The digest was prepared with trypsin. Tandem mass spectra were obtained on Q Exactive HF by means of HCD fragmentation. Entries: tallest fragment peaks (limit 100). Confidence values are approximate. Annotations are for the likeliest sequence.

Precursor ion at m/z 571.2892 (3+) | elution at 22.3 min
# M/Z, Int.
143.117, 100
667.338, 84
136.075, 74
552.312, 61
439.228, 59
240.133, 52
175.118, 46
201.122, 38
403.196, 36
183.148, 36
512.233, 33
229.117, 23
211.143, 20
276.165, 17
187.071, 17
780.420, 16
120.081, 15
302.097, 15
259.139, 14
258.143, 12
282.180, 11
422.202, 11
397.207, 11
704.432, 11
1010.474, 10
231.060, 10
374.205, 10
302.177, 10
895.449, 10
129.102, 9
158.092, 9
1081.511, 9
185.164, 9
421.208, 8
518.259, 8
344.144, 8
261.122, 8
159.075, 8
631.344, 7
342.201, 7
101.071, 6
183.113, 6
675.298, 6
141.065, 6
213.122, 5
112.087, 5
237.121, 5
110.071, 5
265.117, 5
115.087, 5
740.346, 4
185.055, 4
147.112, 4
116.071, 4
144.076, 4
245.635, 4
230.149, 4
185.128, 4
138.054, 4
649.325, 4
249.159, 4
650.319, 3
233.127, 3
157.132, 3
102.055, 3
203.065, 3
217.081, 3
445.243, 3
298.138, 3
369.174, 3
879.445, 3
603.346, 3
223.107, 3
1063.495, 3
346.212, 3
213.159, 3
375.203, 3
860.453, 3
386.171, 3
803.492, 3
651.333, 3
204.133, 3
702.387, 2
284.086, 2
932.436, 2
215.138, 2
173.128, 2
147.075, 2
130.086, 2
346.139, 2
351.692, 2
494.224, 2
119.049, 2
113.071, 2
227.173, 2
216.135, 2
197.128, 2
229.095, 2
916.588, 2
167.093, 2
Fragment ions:
y1 175.118
y2 276.165
y3 439.228
y4 552.312
y5 667.338
y6 780.420
y7 895.449
y8 1010.474
y9 1081.511
b2 258.143
b3 421.208
b4 518.259
b5 631.344
b8 932.436
y1-NH3 158.092
y2-NH3 259.139
y3-NH3 422.202
y5-H2O 649.325
y9-H2O 1063.495
b2-H2O 240.133
b3-H2O 403.196
a1 143.117
a2 230.149
a5 603.346
int(IA-CO) 157.132
int(AD-CO) 159.075
int(PI-CO) 183.148
int(IA) 185.128
int(AD) 187.071
int(DL-CO) 201.122
int(DD-CO) 203.065
int(PI) 211.143
int(DL) 229.117
int(DD) 231.060
int(YP-CO) 233.127
int(YT-CO) 237.121
int(YP) 261.122
int(YT) 265.117
int(PIA) 282.180
int(ADD) 302.097
int(LDI) 342.201
int(DDL) 344.144
int(YPI) 374.205
int(PIAD) 397.207
int(YPIA) 445.243
int(PIADD) 512.233
R-NH3 immonium 112.087
Y immonium 136.075
Potential peptides:
- (cam)-LSYPIADDLDIYTR (moderate, 75%)
Neutral mass: 1710.846 Da